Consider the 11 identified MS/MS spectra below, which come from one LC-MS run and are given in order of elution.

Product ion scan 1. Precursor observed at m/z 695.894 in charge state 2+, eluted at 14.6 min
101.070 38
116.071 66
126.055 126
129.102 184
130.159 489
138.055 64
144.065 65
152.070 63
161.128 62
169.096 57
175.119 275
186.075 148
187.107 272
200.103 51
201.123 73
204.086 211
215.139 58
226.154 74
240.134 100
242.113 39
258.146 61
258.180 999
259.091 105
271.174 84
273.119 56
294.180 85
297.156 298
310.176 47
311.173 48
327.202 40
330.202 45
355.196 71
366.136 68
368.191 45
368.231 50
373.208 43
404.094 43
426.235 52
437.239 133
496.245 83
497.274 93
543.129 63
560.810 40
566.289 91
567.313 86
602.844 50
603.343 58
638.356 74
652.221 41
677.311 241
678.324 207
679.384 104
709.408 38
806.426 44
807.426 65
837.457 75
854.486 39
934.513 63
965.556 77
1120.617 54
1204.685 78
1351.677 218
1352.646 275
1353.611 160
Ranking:
* KAAPAQAAQKPAAPA (0.98)
Fragment annotation:
101.070 38 imm Q
116.071 66 n/a
126.055 126 n/a
129.102 184 n/a
130.159 489 n/a
138.055 64 n/a
144.065 65 n/a
152.070 63 n/a
161.128 62 n/a
169.096 57 y2-H2O
175.119 275 n/a
186.075 148 n/a
187.107 272 y2
200.103 51 n/a
201.123 73 n/a
204.086 211 n/a
215.139 58 n/a
226.154 74 n/a
240.134 100 y3-H2O
242.113 39 n/a
258.146 61 y3
258.180 999 n/a
259.091 105 n/a
271.174 84 b3
273.119 56 n/a
294.180 85 n/a
297.156 298 n/a
310.176 47 n/a
311.173 48 b7-NH3++
327.202 40 n/a
330.202 45 n/a
355.196 71 n/a
366.136 68 n/a
368.191 45 n/a
368.231 50 b4
373.208 43 n/a
404.094 43 n/a
426.235 52 y5
437.239 133 n/a
496.245 83 n/a
497.274 93 n/a
543.129 63 n/a
560.810 40 y12++
566.289 91 n/a
567.313 86 n/a
602.844 50 b13++
603.343 58 b13++ iso1
638.356 74 b7
652.221 41 n/a
677.311 241 n/a
678.324 207 n/a
679.384 104 n/a
709.408 38 b8
806.426 44 n/a
807.426 65 y9-NH3
837.457 75 b9
854.486 39 n/a
934.513 63 n/a
965.556 77 b10
1120.617 54 y12
1204.685 78 b13
1351.677 218 n/a
1352.646 275 n/a
1353.611 160 n/a

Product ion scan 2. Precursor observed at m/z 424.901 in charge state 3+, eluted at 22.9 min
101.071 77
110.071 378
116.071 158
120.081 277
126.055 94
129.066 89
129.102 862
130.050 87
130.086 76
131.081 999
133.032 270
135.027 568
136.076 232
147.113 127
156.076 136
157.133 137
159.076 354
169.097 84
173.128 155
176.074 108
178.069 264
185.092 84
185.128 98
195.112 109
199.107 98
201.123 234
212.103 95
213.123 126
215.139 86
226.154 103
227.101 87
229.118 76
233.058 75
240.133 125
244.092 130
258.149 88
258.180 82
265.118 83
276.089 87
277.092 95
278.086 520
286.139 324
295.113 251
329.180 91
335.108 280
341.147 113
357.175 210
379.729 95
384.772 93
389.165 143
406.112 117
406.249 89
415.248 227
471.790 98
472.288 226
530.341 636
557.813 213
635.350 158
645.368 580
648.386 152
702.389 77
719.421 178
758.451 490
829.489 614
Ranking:
* SAGDIAIDQRVK (0.99)
Fragment annotation:
101.071 77 imm Q
110.071 378 n/a
116.071 158 n/a
120.081 277 n/a
126.055 94 n/a
129.066 89 n/a
129.102 862 y1-H2O
130.050 87 n/a
130.086 76 y1-NH3
131.081 999 a2
133.032 270 n/a
135.027 568 n/a
136.076 232 n/a
147.113 127 y1
156.076 136 n/a
157.133 137 n/a
159.076 354 b2
169.097 84 n/a
173.128 155 n/a
176.074 108 n/a
178.069 264 n/a
185.092 84 n/a
185.128 98 n/a
195.112 109 n/a
199.107 98 n/a
201.123 234 n/a
212.103 95 n/a
213.123 126 n/a
215.139 86 n/a
226.154 103 n/a
227.101 87 n/a
229.118 76 n/a
233.058 75 n/a
240.133 125 n/a
244.092 130 internal AGD
258.149 88 n/a
258.180 82 n/a
265.118 83 n/a
276.089 87 n/a
277.092 95 n/a
278.086 520 n/a
286.139 324 internal GDI
295.113 251 n/a
329.180 91 n/a
335.108 280 n/a
341.147 113 n/a
357.175 210 internal IDQ
379.729 95 y6++
384.772 93 n/a
389.165 143 n/a
406.112 117 n/a
406.249 89 n/a
415.248 227 y7++
471.790 98 y8++
472.288 226 n/a
530.341 636 y4
557.813 213 y10++
635.350 158 n/a
645.368 580 y5
648.386 152 n/a
702.389 77 n/a
719.421 178 n/a
758.451 490 y6
829.489 614 y7

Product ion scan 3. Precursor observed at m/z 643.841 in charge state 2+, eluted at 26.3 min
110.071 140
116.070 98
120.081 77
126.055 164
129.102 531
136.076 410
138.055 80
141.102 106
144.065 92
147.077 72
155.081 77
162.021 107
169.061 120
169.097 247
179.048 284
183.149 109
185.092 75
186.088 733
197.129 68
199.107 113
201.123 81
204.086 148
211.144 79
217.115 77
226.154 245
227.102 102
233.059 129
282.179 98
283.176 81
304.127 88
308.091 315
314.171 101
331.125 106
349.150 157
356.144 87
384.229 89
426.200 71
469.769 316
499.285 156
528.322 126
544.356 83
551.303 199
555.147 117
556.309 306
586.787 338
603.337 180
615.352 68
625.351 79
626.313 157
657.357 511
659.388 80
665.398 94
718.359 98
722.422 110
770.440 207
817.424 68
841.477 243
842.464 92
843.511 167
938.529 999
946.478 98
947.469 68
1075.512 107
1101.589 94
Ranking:
* ANYPAITGPKGPT (0.99)
Fragment annotation:
110.071 140 n/a
116.070 98 n/a
120.081 77 n/a
126.055 164 n/a
129.102 531 n/a
136.076 410 imm Y
138.055 80 n/a
141.102 106 internal PA-CO
144.065 92 n/a
147.077 72 n/a
155.081 77 internal GP
162.021 107 n/a
169.061 120 b2-NH3
169.097 247 internal PA
179.048 284 n/a
183.149 109 n/a
185.092 75 n/a
186.088 733 b2
197.129 68 n/a
199.107 113 y2-H2O
201.123 81 n/a
204.086 148 n/a
211.144 79 n/a
217.115 77 y2
226.154 245 internal PK
227.102 102 n/a
233.059 129 n/a
282.179 98 internal PAI
283.176 81 internal GPK
304.127 88 n/a
308.091 315 n/a
314.171 101 n/a
331.125 106 n/a
349.150 157 b3
356.144 87 n/a
384.229 89 y4-H2O
426.200 71 n/a
469.769 316 y10++
499.285 156 y5
528.322 126 n/a
544.356 83 n/a
551.303 199 y11++
555.147 117 n/a
556.309 306 y6
586.787 338 n/a
603.337 180 n/a
615.352 68 n/a
625.351 79 n/a
626.313 157 n/a
657.357 511 y7
659.388 80 n/a
665.398 94 n/a
718.359 98 n/a
722.422 110 n/a
770.440 207 y8
817.424 68 n/a
841.477 243 y9
842.464 92 n/a
843.511 167 n/a
938.529 999 y10
946.478 98 n/a
947.469 68 n/a
1075.512 107 n/a
1101.589 94 y11

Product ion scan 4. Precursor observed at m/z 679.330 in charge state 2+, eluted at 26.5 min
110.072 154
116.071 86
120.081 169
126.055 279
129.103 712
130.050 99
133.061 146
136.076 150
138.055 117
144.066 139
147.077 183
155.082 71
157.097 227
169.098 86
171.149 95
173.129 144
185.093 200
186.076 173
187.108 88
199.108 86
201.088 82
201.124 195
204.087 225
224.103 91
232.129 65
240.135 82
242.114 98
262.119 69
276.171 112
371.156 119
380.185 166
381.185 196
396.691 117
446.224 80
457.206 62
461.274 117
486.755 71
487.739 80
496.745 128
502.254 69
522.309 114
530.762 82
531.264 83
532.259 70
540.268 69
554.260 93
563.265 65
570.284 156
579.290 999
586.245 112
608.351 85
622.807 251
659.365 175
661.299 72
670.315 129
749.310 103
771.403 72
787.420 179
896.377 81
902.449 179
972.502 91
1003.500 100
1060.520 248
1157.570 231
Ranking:
* (ac)-ASPGTDQHRVTF (0.99)
Fragment annotation:
110.072 154 imm H
116.071 86 n/a
120.081 169 imm F
126.055 279 n/a
129.103 712 n/a
130.050 99 n/a
133.061 146 n/a
136.076 150 n/a
138.055 117 n/a
144.066 139 n/a
147.077 183 n/a
155.082 71 n/a
157.097 227 n/a
169.098 86 n/a
171.149 95 n/a
173.129 144 n/a
185.093 200 n/a
186.076 173 n/a
187.108 88 n/a
199.108 86 n/a
201.088 82 b2
201.124 195 n/a
204.087 225 n/a
224.103 91 n/a
232.129 65 n/a
240.135 82 n/a
242.114 98 n/a
262.119 69 n/a
276.171 112 n/a
371.156 119 internal PGTD
380.185 166 n/a
381.185 196 n/a
396.691 117 n/a
446.224 80 n/a
457.206 62 n/a
461.274 117 n/a
486.755 71 n/a
487.739 80 n/a
496.745 128 n/a
502.254 69 y8++
522.309 114 y4
530.762 82 y9++
531.264 83 y9++ iso1
532.259 70 n/a
540.268 69 n/a
554.260 93 n/a
563.265 65 n/a
570.284 156 y10-H2O++
579.290 999 y10++
586.245 112 n/a
608.351 85 n/a
622.807 251 y11++
659.365 175 y5
661.299 72 n/a
670.315 129 p-H2O++
749.310 103 n/a
771.403 72 n/a
787.420 179 y6
896.377 81 n/a
902.449 179 y7
972.502 91 n/a
1003.500 100 y8
1060.520 248 y9
1157.570 231 y10
Further peaks fit a co-eluting peptide: PSGSQEYFKTVN/2 at m/z 678.83, with 133.061 -> y1; 185.093 -> b2; 232.129 -> y2; 242.114 -> b3; 457.206 -> b5; 461.274 -> y4; 586.245 -> b6; 749.310 -> b7; 771.403 -> y6; 896.377 -> b8

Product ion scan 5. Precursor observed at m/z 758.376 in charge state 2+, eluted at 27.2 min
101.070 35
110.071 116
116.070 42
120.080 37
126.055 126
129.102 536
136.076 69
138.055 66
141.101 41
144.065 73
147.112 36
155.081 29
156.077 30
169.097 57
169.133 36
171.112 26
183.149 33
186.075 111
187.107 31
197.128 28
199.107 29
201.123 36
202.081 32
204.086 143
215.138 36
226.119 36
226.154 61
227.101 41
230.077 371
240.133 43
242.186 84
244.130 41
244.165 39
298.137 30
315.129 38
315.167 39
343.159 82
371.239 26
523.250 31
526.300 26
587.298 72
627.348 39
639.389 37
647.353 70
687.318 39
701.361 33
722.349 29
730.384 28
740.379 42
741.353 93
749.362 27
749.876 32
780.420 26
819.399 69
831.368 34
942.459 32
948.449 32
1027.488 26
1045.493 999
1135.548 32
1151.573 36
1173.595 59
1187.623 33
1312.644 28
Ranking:
* DNLKPEGDFERPV (0.99)
Fragment annotation:
101.070 35 n/a
110.071 116 n/a
116.070 42 n/a
120.080 37 imm F
126.055 126 n/a
129.102 536 n/a
136.076 69 n/a
138.055 66 n/a
141.101 41 n/a
144.065 73 n/a
147.112 36 n/a
155.081 29 n/a
156.077 30 n/a
169.097 57 n/a
169.133 36 n/a
171.112 26 n/a
183.149 33 n/a
186.075 111 n/a
187.107 31 n/a
197.128 28 y2-H2O
199.107 29 internal PE-CO
201.123 36 n/a
202.081 32 a2
204.086 143 n/a
215.138 36 y2
226.119 36 n/a
226.154 61 internal KP
227.101 41 internal PE
230.077 371 b2
240.133 43 n/a
242.186 84 internal LK
244.130 41 n/a
244.165 39 n/a
298.137 30 n/a
315.129 38 n/a
315.167 39 a3
343.159 82 b3
371.239 26 y3
523.250 31 y9++
526.300 26 n/a
587.298 72 y10++
627.348 39 n/a
639.389 37 n/a
647.353 70 y5
687.318 39 n/a
701.361 33 n/a
722.349 29 n/a
730.384 28 n/a
740.379 42 n/a
741.353 93 n/a
749.362 27 p-H2O++
749.876 32 n/a
780.420 26 n/a
819.399 69 y7
831.368 34 n/a
942.459 32 n/a
948.449 32 y8
1027.488 26 y9-H2O
1045.493 999 y9
1135.548 32 n/a
1151.573 36 n/a
1173.595 59 y10
1187.623 33 n/a
1312.644 28 n/a

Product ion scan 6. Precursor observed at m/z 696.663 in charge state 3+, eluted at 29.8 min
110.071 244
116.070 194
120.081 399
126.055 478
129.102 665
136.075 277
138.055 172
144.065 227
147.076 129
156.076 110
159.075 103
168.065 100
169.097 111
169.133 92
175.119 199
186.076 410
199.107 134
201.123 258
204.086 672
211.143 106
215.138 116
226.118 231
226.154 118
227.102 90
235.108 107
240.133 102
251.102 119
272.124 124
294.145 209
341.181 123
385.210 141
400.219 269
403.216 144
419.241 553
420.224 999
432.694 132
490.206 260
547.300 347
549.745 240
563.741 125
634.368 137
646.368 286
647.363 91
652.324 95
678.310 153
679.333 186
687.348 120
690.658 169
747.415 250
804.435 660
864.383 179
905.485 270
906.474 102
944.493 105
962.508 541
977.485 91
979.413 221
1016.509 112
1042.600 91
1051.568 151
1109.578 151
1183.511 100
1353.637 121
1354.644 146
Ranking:
* DYRKDGEDFGTGTVQPFR (0.99)
Fragment annotation:
110.071 244 n/a
116.070 194 n/a
120.081 399 imm F
126.055 478 n/a
129.102 665 n/a
136.075 277 imm Y
138.055 172 n/a
144.065 227 n/a
147.076 129 n/a
156.076 110 n/a
159.075 103 n/a
168.065 100 n/a
169.097 111 n/a
169.133 92 n/a
175.119 199 y1
186.076 410 n/a
199.107 134 n/a
201.123 258 n/a
204.086 672 n/a
211.143 106 n/a
215.138 116 n/a
226.118 231 n/a
226.154 118 n/a
227.102 90 n/a
235.108 107 n/a
240.133 102 n/a
251.102 119 a2
272.124 124 n/a
294.145 209 n/a
341.181 123 n/a
385.210 141 n/a
400.219 269 n/a
403.216 144 n/a
419.241 553 y3
420.224 999 n/a
432.694 132 b7++
490.206 260 b8++
547.300 347 y4
549.745 240 n/a
563.741 125 b9++
634.368 137 n/a
646.368 286 y5
647.363 91 n/a
652.324 95 n/a
678.310 153 n/a
679.333 186 n/a
687.348 120 n/a
690.658 169 p-H2O+++
747.415 250 y6
804.435 660 y7
864.383 179 b7
905.485 270 y8
906.474 102 n/a
944.493 105 y9-H2O
962.508 541 y9
977.485 91 n/a
979.413 221 b8
1016.509 112 n/a
1042.600 91 n/a
1051.568 151 n/a
1109.578 151 y10
1183.511 100 b10
1353.637 121 y12
1354.644 146 y12 iso1

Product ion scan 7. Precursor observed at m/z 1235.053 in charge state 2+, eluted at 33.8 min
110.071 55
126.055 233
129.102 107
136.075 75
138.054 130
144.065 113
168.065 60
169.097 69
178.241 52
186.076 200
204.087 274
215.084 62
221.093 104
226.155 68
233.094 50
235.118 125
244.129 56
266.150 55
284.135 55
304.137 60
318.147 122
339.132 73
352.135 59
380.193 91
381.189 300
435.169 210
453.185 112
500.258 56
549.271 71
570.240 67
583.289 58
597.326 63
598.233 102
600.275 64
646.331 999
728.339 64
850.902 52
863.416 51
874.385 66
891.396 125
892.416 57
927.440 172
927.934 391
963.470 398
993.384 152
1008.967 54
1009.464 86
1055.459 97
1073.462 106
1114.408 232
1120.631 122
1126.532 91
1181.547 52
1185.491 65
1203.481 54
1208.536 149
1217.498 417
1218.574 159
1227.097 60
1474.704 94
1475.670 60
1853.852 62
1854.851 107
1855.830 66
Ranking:
* GYMTYPGPQGYQYPGYPPAPHQ (0.99)
Fragment annotation:
110.071 55 imm H
126.055 233 n/a
129.102 107 n/a
136.075 75 imm Y
138.054 130 n/a
144.065 113 n/a
168.065 60 n/a
169.097 69 n/a
178.241 52 n/a
186.076 200 n/a
204.087 274 n/a
215.084 62 n/a
221.093 104 b2
226.155 68 n/a
233.094 50 n/a
235.118 125 n/a
244.129 56 n/a
266.150 55 internal PPA
284.135 55 y2
304.137 60 n/a
318.147 122 internal YPG
339.132 73 n/a
352.135 59 b3
380.193 91 internal PGPQ
381.189 300 y3
435.169 210 b4-H2O
453.185 112 b4
500.258 56 n/a
549.271 71 y5
570.240 67 n/a
583.289 58 internal PGYPPA
597.326 63 n/a
598.233 102 b5-H2O
600.275 64 internal PGPQGY
646.331 999 y6
728.339 64 n/a
850.902 52 n/a
863.416 51 n/a
874.385 66 n/a
891.396 125 n/a
892.416 57 n/a
927.440 172 y17++
927.934 391 n/a
963.470 398 y9
993.384 152 n/a
1008.967 54 y18++
1009.464 86 y18++ iso1
1055.459 97 n/a
1073.462 106 n/a
1114.408 232 n/a
1120.631 122 n/a
1126.532 91 y10
1181.547 52 n/a
1185.491 65 n/a
1203.481 54 n/a
1208.536 149 n/a
1217.498 417 n/a
1218.574 159 n/a
1227.097 60 n/a
1474.704 94 n/a
1475.670 60 n/a
1853.852 62 y17
1854.851 107 y17 iso1
1855.830 66 n/a

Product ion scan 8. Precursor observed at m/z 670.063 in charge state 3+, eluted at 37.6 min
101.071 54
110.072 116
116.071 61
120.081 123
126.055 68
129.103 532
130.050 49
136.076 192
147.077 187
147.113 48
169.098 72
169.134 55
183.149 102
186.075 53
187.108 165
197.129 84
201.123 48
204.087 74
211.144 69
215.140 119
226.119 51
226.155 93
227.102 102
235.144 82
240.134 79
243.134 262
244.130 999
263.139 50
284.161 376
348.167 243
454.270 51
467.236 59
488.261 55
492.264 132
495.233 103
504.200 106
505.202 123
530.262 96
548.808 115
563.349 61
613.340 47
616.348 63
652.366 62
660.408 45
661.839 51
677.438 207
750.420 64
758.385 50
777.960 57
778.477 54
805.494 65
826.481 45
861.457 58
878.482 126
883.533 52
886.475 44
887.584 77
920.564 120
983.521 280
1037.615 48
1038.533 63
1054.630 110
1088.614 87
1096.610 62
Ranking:
* YVKPVYQPLPKLQPLPQ (0.99)
Fragment annotation:
101.071 54 imm Q
110.072 116 n/a
116.071 61 n/a
120.081 123 n/a
126.055 68 n/a
129.103 532 n/a
130.050 49 y1-NH3
136.076 192 imm Y
147.077 187 y1
147.113 48 n/a
169.098 72 n/a
169.134 55 n/a
183.149 102 n/a
186.075 53 n/a
187.108 165 n/a
197.129 84 n/a
201.123 48 n/a
204.087 74 n/a
211.144 69 n/a
215.140 119 n/a
226.119 51 y2-H2O
226.155 93 n/a
227.102 102 y2-NH3
235.144 82 a2
240.134 79 n/a
243.134 262 n/a
244.130 999 y2
263.139 50 b2
284.161 376 n/a
348.167 243 n/a
454.270 51 y4
467.236 59 n/a
488.261 55 b8++
492.264 132 n/a
495.233 103 n/a
504.200 106 n/a
505.202 123 n/a
530.262 96 n/a
548.808 115 n/a
563.349 61 n/a
613.340 47 n/a
616.348 63 n/a
652.366 62 n/a
660.408 45 n/a
661.839 51 n/a
677.438 207 internal PLPKLQ
750.420 64 b6
758.385 50 n/a
777.960 57 b13++
778.477 54 n/a
805.494 65 n/a
826.481 45 b14++
861.457 58 b7-NH3
878.482 126 b7
883.533 52 n/a
886.475 44 n/a
887.584 77 n/a
920.564 120 y8
983.521 280 n/a
1037.615 48 n/a
1038.533 63 n/a
1054.630 110 n/a
1088.614 87 b9
1096.610 62 n/a

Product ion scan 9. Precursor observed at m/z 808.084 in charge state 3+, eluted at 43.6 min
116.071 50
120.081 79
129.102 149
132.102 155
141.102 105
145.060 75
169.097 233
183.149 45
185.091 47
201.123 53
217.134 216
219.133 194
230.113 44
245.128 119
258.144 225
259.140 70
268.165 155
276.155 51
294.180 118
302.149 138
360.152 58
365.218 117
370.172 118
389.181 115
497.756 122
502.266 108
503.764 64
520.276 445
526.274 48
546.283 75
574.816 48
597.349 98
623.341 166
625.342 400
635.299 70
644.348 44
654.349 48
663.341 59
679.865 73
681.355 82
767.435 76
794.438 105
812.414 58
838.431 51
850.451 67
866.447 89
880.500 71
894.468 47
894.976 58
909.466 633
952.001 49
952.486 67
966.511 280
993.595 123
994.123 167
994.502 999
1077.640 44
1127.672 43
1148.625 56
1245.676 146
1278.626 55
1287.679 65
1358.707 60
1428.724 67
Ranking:
* GSPRQVPSGQPPVASTQLDPFGSL (0.99)
Fragment annotation:
116.071 50 n/a
120.081 79 imm F
129.102 149 n/a
132.102 155 y1
141.102 105 n/a
145.060 75 b2
169.097 233 n/a
183.149 45 n/a
185.091 47 internal SP
201.123 53 y2-H2O
217.134 216 internal PF-CO
219.133 194 y2
230.113 44 internal TQ
245.128 119 internal PF
258.144 225 y3-H2O
259.140 70 n/a
268.165 155 internal PVA
276.155 51 y3
294.180 118 internal PPV
302.149 138 internal PFG
360.152 58 internal DPF
365.218 117 internal PPVA
370.172 118 internal PSGQ
389.181 115 internal PFGS
497.756 122 b10++
502.266 108 y5-H2O
503.764 64 n/a
520.276 445 y5
526.274 48 b5
546.283 75 b11++
574.816 48 n/a
597.349 98 a6
623.341 166 n/a
625.342 400 b6
635.299 70 y6
644.348 44 b13++
654.349 48 n/a
663.341 59 n/a
679.865 73 b14++
681.355 82 n/a
767.435 76 n/a
794.438 105 n/a
812.414 58 n/a
838.431 51 n/a
850.451 67 n/a
866.447 89 b9
880.500 71 n/a
894.468 47 b18++
894.976 58 b18++ iso1
909.466 633 n/a
952.001 49 n/a
952.486 67 n/a
966.511 280 a10
993.595 123 n/a
994.123 167 n/a
994.502 999 b10
1077.640 44 n/a
1127.672 43 n/a
1148.625 56 n/a
1245.676 146 n/a
1278.626 55 n/a
1287.679 65 b13
1358.707 60 b14
1428.724 67 y14

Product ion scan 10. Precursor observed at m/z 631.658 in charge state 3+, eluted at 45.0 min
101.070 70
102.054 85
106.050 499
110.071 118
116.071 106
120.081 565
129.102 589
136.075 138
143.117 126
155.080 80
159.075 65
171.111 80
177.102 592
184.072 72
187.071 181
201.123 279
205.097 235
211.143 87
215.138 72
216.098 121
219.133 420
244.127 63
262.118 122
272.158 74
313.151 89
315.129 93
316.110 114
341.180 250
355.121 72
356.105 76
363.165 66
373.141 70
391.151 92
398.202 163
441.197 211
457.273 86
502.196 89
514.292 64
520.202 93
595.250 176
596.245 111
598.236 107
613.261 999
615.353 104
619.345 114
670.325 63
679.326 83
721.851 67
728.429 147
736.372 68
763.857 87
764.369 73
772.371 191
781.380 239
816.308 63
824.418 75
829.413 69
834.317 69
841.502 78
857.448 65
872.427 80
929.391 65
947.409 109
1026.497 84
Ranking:
* GFGEEGQELKSQLTGLLS (0.90)
Fragment annotation:
101.070 70 imm Q
102.054 85 imm E
106.050 499 y1
110.071 118 n/a
116.071 106 n/a
120.081 565 imm F
129.102 589 n/a
136.075 138 n/a
143.117 126 n/a
155.080 80 n/a
159.075 65 n/a
171.111 80 n/a
177.102 592 a2
184.072 72 n/a
187.071 181 n/a
201.123 279 y2-H2O
205.097 235 b2
211.143 87 n/a
215.138 72 n/a
216.098 121 n/a
219.133 420 y2
244.127 63 n/a
262.118 122 b3
272.158 74 internal LTG
313.151 89 n/a
315.129 93 internal EGQ
316.110 114 n/a
341.180 250 n/a
355.121 72 n/a
356.105 76 n/a
363.165 66 n/a
373.141 70 n/a
391.151 92 n/a
398.202 163 n/a
441.197 211 n/a
457.273 86 internal LKSQ
502.196 89 b5-H2O
514.292 64 n/a
520.202 93 b5
595.250 176 n/a
596.245 111 n/a
598.236 107 n/a
613.261 999 n/a
615.353 104 n/a
619.345 114 n/a
670.325 63 n/a
679.326 83 n/a
721.851 67 n/a
728.429 147 n/a
736.372 68 n/a
763.857 87 n/a
764.369 73 n/a
772.371 191 b15-H2O++
781.380 239 b15++
816.308 63 b8-H2O
824.418 75 n/a
829.413 69 n/a
834.317 69 b8
841.502 78 n/a
857.448 65 n/a
872.427 80 n/a
929.391 65 b9-H2O
947.409 109 b9
1026.497 84 n/a

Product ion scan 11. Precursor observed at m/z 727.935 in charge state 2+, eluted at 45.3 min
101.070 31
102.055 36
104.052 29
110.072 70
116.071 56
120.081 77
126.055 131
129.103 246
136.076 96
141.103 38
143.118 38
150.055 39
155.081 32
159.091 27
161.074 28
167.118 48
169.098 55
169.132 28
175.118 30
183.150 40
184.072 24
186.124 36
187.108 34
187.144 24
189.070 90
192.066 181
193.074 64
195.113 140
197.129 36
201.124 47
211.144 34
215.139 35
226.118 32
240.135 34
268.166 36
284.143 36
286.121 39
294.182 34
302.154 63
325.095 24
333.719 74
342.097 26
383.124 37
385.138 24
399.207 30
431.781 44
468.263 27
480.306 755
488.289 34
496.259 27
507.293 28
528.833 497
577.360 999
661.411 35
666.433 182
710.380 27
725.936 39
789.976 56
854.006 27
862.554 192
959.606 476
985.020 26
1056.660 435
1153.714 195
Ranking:
* GMLPPPPVPPALLR (0.98)
Fragment annotation:
101.070 31 n/a
102.055 36 n/a
104.052 29 imm M
110.072 70 n/a
116.071 56 n/a
120.081 77 n/a
126.055 131 n/a
129.103 246 n/a
136.076 96 n/a
141.103 38 internal PA-CO
143.118 38 n/a
150.055 39 n/a
155.081 32 n/a
159.091 27 n/a
161.074 28 a2
167.118 48 internal PP-CO
169.098 55 internal PA
169.132 28 internal PV-CO
175.118 30 y1
183.150 40 internal LP-CO
184.072 24 n/a
186.124 36 n/a
187.108 34 n/a
187.144 24 n/a
189.070 90 b2
192.066 181 n/a
193.074 64 n/a
195.113 140 internal PP
197.129 36 internal PV
201.124 47 n/a
211.144 34 internal LP
215.139 35 n/a
226.118 32 n/a
240.135 34 n/a
268.166 36 n/a
284.143 36 b3-H2O
286.121 39 n/a
294.182 34 internal PPV
302.154 63 b3
325.095 24 n/a
333.719 74 n/a
342.097 26 n/a
383.124 37 n/a
385.138 24 n/a
399.207 30 b4
431.781 44 y8++
468.263 27 a5
480.306 755 y9++
488.289 34 internal PPPPV
496.259 27 b5
507.293 28 n/a
528.833 497 y10++
577.360 999 y11++
661.411 35 n/a
666.433 182 y6
710.380 27 n/a
725.936 39 n/a
789.976 56 n/a
854.006 27 n/a
862.554 192 y8
959.606 476 y9
985.020 26 n/a
1056.660 435 y10
1153.714 195 y11

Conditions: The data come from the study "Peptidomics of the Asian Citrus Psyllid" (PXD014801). The sample was prepared from Diaphorina citri. The study develops methods to extract endogenous peptides from the Asian citrus psyllid, the insect vector of the bacteria causing Huanglongbing, and describes its native peptidome with a focus on candidate neuropeptides. Phenol, chloroform/methanol and TCA/acetone extraction methods were compared. The samples were not digested with a protease. For these measurements the instrument was Orbitrap Fusion Lumos.